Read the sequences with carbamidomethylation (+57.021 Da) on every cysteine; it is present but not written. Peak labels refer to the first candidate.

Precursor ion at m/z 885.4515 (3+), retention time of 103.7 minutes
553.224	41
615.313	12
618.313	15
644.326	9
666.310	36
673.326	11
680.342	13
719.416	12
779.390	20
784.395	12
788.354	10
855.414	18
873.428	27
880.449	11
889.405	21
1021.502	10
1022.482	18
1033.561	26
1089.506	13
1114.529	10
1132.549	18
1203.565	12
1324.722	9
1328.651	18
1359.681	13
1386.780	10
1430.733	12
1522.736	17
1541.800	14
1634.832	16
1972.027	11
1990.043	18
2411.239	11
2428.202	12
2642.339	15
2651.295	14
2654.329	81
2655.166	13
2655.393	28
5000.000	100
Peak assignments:
- 553.224: b5
- 666.310: b6
- 719.416: y6
- 779.390: b7
- 1022.482: b9
- 1033.561: y9
- 1972.027: y17-NH3
Potential peptides: {"[Gln->pyro-Glu]-QSPQEILNEWSVNLNSLMTIINK": "high"}
Error: -3.6 ppm
Matched intensity: 21%
Backbone bonds with an ion: 6 of 22
Measured neutral mass: 2653.333 Da
Residues whose order the peaks leave open: Q1-E5, N8-E9, W10-L14, N15-L17, M18-K23

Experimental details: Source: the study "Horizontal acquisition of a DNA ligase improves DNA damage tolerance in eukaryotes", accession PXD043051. Sample source (organism): Adineta vaga. The protein sample was treated with trypsin for digestion. Instrument for these spectra: timsTOF Pro.